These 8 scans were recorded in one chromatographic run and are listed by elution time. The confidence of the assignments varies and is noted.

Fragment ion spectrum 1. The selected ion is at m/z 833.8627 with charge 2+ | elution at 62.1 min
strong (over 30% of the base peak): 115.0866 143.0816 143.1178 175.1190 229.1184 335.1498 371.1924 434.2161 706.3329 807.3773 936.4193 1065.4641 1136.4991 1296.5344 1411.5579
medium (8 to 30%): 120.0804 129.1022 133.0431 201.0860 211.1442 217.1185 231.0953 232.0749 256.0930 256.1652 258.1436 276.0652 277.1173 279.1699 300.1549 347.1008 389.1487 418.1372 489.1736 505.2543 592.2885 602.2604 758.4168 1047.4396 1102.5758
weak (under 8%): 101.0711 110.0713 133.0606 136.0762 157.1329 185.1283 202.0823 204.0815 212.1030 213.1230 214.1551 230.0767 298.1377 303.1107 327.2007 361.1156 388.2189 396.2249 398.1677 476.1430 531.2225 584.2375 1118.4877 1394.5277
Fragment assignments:
* 175.1190 = y1 +R
* 335.1498 = y2 +C[Carbamidomethyl]
* 434.2161 = y3 +V
* 505.2543 = y4 +A
* 592.2885 = y5 +S
* 706.3329 = y6 +N
* 807.3773 = y7 +T
* 936.4193 = y8 +E
* 1065.4641 = y9 +E
* 1136.4991 = y10 +A
* 1296.5344 = y11 +C[Carbamidomethyl]
* 1411.5579 = y12 +D
* 143.0816 = b2 +AA
* 256.1652 = b3 +L
* 371.1924 = b4 +D
* 531.2225 = b5 +C[Carbamidomethyl]
* 602.2604 = b6 +A
* 1118.4877 = y10-H2O
* 1394.5277 = y12-NH3
* 115.0866 = a2
* 157.1329 = int(AL-CO)
* 185.1283 = int(AL)
* 201.0860 = int(AE)
* 202.0823 = int(NS)
* 204.0815 = int(C[Carbamidomethyl]A-CO)
* 229.1184 = int(LD)
* 231.0953 = int(ET)
* 232.0749 = int(C[Carbamidomethyl]A)
* 258.1436 = int(SAV)
* 276.0652 = int(DC[Carbamidomethyl])
* 300.1549 = int(ALD)
* 347.1008 = int(DC[Carbamidomethyl]A)
* 361.1156 = int(C[Carbamidomethyl]AE)
* 389.1487 = int(LDC[Carbamidomethyl])
* 476.1430 = int(DC[Carbamidomethyl]AE)
* 133.0431 = imm. C(cam)
Possible peptides:
1) AALDC[Carbamidomethyl]AEETNSAVC[Carbamidomethyl]R [very strong]
Bonds covered: 13 of 14 | Protein's organism: Homo sapiens

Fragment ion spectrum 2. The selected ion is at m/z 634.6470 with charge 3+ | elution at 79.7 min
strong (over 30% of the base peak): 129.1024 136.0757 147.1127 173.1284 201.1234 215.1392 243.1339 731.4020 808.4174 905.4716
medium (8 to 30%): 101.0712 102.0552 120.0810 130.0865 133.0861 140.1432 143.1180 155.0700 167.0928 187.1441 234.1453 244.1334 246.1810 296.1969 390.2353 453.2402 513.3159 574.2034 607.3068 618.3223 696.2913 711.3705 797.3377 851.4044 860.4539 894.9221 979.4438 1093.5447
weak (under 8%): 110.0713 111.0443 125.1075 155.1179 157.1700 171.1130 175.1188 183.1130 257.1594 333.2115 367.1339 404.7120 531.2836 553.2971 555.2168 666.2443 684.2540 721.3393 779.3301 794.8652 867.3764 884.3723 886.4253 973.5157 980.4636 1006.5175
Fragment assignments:
* 147.1127 = y1 +K
* 246.1810 = y2 +V
* 333.2115 = y3 +S
* 390.2353 = y4 +G
* 553.2971 = y5 +Y
* 711.3705 = y7 +SA
* 808.4174 = y8 +P
* 404.7120 = y8²⁺
* 905.4716 = y9 +P
* 453.2402 = y9²⁺
* 1006.5175 = y10 +T
* 1093.5447 = y11 +S
* 794.8652 = y15²⁺
* 851.4044 = y16²⁺ +L
* 894.9221 = y17²⁺ +S
* 201.1234 = b2 +LS
* 129.1024 = y1-H2O
* 130.0865 = y1-NH3
* 607.3068 = y6-NH3
* 721.3393 = y14-H2O²⁺
* 183.1130 = b2-H2O
* 296.1969 = b3-H2O
* 979.4438 = b9-H2O
* 173.1284 = a2
* 215.1392 = int(LE-CO)
* 243.1339 = int(LE)
* 367.1339 = int(GDH[Carbamidomethyl])
* 102.0552 = imm. E
* 110.0713 = imm. H
* 136.0757 = imm. Y
Possible peptides:
1) LSLEGDH[Carbamidomethyl]STPPSAYGSVK [weak]
2) LSLE[Carbamidomethyl]GDHSTPPSAYGSVK [very weak]
3) LSLEGD[Carbamidomethyl]HSTPPSAYGSVK [very weak]
Positional isomers that this scan does not fully resolve.

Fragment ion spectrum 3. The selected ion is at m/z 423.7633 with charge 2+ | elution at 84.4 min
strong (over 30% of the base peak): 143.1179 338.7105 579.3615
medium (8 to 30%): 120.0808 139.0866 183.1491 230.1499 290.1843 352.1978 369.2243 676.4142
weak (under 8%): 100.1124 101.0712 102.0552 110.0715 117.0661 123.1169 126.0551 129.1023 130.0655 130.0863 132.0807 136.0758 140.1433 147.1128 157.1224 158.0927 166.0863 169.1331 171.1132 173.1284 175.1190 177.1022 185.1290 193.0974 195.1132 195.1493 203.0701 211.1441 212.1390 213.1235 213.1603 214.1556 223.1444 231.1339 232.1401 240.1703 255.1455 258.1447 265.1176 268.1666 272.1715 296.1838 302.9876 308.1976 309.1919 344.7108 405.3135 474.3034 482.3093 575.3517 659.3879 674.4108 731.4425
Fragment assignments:
* 175.1190 = y1 +R
* 272.1715 = y2 +P
* 369.2243 = y3 +P
* 482.3093 = y4 +L
* 579.3615 = y5 +P
* 290.1843 = y5²⁺
* 676.4142 = y6 +P
* 338.7105 = y6²⁺
* 171.1132 = b1 +[Carbamidomethyl]-L
* 268.1666 = b2 +P
* 575.3517 = b5 +PLP
* 158.0927 = y1-NH3
* 255.1455 = y2-NH3
* 352.1978 = y3-NH3
* 659.3879 = y6-NH3
* 143.1179 = a1
* 240.1703 = a2
* 183.1491 = int(PL-CO)
* 195.1132 = int(PP)
* 211.1441 = int(PL)
* 308.1976 = int(PPL)
Possible peptides:
1) [Carbamidomethyl]-LPPLPPR [strong]
Bonds covered: 6 of 6

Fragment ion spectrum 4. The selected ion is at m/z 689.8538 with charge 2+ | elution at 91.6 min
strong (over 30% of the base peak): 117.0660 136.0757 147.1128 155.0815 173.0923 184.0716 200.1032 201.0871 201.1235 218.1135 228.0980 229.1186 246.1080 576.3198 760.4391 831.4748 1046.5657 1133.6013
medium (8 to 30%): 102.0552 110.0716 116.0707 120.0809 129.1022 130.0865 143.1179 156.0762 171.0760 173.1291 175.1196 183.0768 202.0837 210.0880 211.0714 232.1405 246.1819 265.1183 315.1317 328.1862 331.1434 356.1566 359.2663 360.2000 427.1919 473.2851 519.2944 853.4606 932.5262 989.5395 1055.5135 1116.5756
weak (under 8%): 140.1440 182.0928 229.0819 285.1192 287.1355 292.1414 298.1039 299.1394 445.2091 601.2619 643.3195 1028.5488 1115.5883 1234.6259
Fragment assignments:
* 147.1128 = y1 +K
* 246.1819 = y2 +V
* 359.2663 = y3 +L
* 519.2944 = y4 +C[Carbamidomethyl]
* 576.3198 = y5 +G
* 760.4391 = y7 +AL
* 831.4748 = y8 +A
* 932.5262 = y9 +T
* 989.5395 = y10 +G
* 1046.5657 = y11 +G
* 1133.6013 = y12 +S
* 1234.6259 = y13 +T
* 246.1080 = b2 +[Carbamidomethyl]-ST
* 129.1022 = y1-H2O
* 130.0865 = y1-NH3
* 1028.5488 = y11-H2O
* 1115.5883 = y12-H2O
* 1116.5756 = y12-NH3
* 228.0980 = b2-H2O
* 315.1317 = b3-H2O
* 601.2619 = b7-H2O
* 117.0660 = a1
* 218.1135 = a2
* 155.0815 = int(TA-H2O)
* 173.0923 = int(TA)
* 184.0716 = int(SGG-H2O)
* 202.0837 = int(SGG)
* 287.1355 = int(GGTA)
* 331.1434 = int(LGC[Carbamidomethyl])
Possible peptides:
1) [Carbamidomethyl]-STSGGTAALGC[Carbamidomethyl]LVK [moderate]

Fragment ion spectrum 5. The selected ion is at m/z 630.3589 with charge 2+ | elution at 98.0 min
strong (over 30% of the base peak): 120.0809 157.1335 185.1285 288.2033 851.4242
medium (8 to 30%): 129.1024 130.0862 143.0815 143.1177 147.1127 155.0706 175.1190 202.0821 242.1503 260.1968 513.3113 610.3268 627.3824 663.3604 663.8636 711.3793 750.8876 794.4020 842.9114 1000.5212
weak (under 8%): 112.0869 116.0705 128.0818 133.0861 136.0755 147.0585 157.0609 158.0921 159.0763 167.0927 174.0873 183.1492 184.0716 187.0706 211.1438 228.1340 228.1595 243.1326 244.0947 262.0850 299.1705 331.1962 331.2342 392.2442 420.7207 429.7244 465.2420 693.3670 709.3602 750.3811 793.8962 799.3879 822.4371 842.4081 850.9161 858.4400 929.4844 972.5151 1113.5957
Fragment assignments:
* 147.1127 = y1 +K
* 260.1968 = y2 +L
* 331.2342 = y3 +A
* 822.4371 = y7
* 610.3268 = b5
* 711.3793 = b6 +T
* 858.4400 = b7 +F
* 429.7244 = b7²⁺
* 929.4844 = b8 +A
* 465.2420 = b8²⁺
* 1000.5212 = b9 +A
* 1113.5957 = b10 +L
* 129.1024 = y1-H2O
* 130.0862 = y1-NH3
* 972.5151 = y9-H2O
* 693.3670 = b6-H2O
* 420.7207 = b7-H2O²⁺
* 112.0869 = imm. R-NH3
* 120.0809 = imm. F
Possible peptides:
1) RIPAD[Carbamidomethyl]TFAALK [weak]

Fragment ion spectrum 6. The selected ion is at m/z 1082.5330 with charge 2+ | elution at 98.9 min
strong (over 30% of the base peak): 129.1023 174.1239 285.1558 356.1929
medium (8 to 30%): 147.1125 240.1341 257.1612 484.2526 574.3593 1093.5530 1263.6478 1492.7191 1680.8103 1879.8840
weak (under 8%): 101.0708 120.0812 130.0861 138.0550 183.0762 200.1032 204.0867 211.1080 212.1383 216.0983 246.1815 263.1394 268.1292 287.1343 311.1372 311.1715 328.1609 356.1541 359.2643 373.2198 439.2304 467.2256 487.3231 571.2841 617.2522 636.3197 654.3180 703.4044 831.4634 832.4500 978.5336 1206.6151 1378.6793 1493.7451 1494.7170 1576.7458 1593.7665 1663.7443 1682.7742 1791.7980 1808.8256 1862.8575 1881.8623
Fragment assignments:
* 147.1125 = y1 +K
* 246.1815 = y2 +V
* 359.2643 = y3 +L
* 487.3231 = y4 +Q
* 574.3593 = y5 +S
* 703.4044 = y6 +E
* 831.4634 = y7 +Q
* 978.5336 = y8 +F
* 1093.5530 = y9 +D
* 1206.6151 = y10 +L
* 1263.6478 = y11 +G
* 1378.6793 = y12 +D
* 1492.7191 = y13 +N
* 1593.7665 = y14 +T
* 1680.8103 = y15 +S
* 1879.8840 = y17 +AQ
* 285.1558 = b2 +[Carbamidomethyl]-VQ
* 356.1929 = b3 +A
* 484.2526 = b4 +Q
* 571.2841 = b5 +S
* 130.0861 = y1-NH3
* 1576.7458 = y14-NH3
* 1862.8575 = y17-NH3
* 268.1292 = b2-NH3
* 467.2256 = b4-NH3
* 654.3180 = b6-H2O
* 129.1023 = a1
* 257.1612 = a2
* 200.1032 = int(QA)
* 216.0983 = int(QS)
* 287.1343 = int(AQS)
* 328.1609 = int(QAQ)
* 101.0708 = imm. Q
* 120.0812 = imm. F
Possible peptides:
1) [Carbamidomethyl]-VQAQSTNDGLDFQESQLVK [moderate]

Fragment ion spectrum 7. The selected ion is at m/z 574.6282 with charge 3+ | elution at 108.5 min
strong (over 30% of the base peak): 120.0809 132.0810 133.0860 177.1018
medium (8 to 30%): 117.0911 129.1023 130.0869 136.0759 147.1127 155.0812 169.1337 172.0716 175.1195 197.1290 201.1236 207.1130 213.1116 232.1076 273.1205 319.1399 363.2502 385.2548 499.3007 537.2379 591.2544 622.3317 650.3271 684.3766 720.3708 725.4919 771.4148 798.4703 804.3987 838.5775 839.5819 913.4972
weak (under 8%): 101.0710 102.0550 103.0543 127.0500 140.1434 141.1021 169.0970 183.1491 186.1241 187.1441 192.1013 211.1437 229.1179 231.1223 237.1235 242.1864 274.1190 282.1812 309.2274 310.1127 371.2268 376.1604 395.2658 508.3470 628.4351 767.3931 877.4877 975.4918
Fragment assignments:
* 175.1195 = y1 +R
* 385.2548 = y3 +PL
* 499.3007 = y4 +N
* 684.3766 = y6 +GQ
* 771.4148 = y7 +S
* 975.4918 = y9 +GF
* 310.1127 = b2 +[Carbamidomethyl]-DH
* 537.2379 = b4 +IN
* 650.3271 = b5 +L
* 804.3987 = b7 +PG
* 622.3317 = a5
* 273.1205 = int(SGQ)
* 101.0710 = imm. Q
* 120.0809 = imm. F
Possible peptides:
1) [Carbamidomethyl]-DHINLPGFSGQNPLR [very weak]
2) DH[Carbamidomethyl]INLPGFSGQNPLR [very weak]
Positional isomers that this scan does not fully resolve.

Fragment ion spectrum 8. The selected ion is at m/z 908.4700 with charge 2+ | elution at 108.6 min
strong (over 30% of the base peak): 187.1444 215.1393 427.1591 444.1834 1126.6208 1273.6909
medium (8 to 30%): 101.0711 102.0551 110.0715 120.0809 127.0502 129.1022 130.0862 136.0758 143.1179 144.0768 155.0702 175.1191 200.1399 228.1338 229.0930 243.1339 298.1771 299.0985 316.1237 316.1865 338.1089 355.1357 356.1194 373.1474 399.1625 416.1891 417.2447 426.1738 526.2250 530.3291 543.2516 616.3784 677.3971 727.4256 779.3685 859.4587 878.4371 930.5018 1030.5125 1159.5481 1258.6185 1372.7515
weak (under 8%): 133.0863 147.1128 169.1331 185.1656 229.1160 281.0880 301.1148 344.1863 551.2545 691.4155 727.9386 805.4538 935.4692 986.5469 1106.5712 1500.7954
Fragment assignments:
* 175.1191 = y1 +R
* 616.3784 = y5
* 859.4587 = y8 +GAD
* 930.5018 = y9 +A
* 1126.6208 = y11 +PV
* 1273.6909 = y12 +F
* 1372.7515 = y13 +V
* 229.0930 = b2 +[Carbamidomethyl]-NG
* 316.1237 = b3 +S
* 373.1474 = b4 +G
* 444.1834 = b5 +A
* 543.2516 = b6 +V
* 299.0985 = b3-NH3
* 355.1357 = b4-H2O
* 356.1194 = b4-NH3
* 426.1738 = b5-H2O
* 427.1591 = b5-NH3
* 526.2250 = b6-NH3
* 144.0768 = a1
* 416.1891 = a5
* 187.1444 = int(TL-CO)
* 200.1399 = int(VQ-CO)
* 215.1393 = int(TL)
* 228.1338 = int(VQ)
* 101.0711 = imm. Q
* 120.0809 = imm. F
Possible peptides:
1) [Carbamidomethyl]-NGSGAVFPVAGADVQTLR [weak]

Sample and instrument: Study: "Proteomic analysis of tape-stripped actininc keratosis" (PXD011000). organism=Homo sapiens. The study evaluates tape stripping of the stratum corneum as a non-invasive way to profile the skin proteome in actinic keratosis. Tape strips from lesional and normal skin of five patients were analysed by label-free LC-MS/MS, each in two technical replicate injections. Sample details: material: skin stratum corneum (tape strip); clinical group: actinic keratosis lesion. The proteins had been digested by trypsin. How were the spectra acquired? On Q Exactive, using HCD.